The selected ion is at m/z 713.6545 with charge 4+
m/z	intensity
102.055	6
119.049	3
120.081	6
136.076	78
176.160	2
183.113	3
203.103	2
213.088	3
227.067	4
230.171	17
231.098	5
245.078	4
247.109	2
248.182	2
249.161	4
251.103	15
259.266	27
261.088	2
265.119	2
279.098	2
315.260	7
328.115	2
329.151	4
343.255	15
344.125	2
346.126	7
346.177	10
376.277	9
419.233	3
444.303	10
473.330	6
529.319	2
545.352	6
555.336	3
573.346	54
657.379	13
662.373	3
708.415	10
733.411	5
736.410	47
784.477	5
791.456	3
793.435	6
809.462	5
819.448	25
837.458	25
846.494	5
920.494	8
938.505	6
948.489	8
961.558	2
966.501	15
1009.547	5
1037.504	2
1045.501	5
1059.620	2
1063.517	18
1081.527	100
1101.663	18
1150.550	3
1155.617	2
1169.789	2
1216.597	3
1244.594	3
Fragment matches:
mz,ion
376.277,y1
473.330,y2
961.558,y6
662.373,b4
733.411,b5
846.494,b6
102.055,imm. E
120.081,imm. F
136.076,imm. Y
230.171,tag ion
Likeliest peptide: (+229.16)-FGVEALYQDALDILLPVEYPK(+229.16) (fairly high)
Formula: C130[13C]8H213N25[15N]2O37
Calculated mass: 2850.5825 Da
Precursor mass error: +2.2 ppm
Cleavages seen: 6 of 20
Protein: Trigger factor (tig, P80698)
Residues: 58-78
Species: Bacillus subtilis
Order taken from the database: F1-E4, Y7-L15, P16-Y19

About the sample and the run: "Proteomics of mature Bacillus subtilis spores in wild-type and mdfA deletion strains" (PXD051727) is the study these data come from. In terms of species, the sample is from Bacillus subtilis PY79. Sample details: strain: PY79; material: mature spores; extract: high pH reversed-phase peptide fraction; fraction: 5. Digestion: trypsin. The mass spectrometer used for acquisition was Orbitrap Fusion.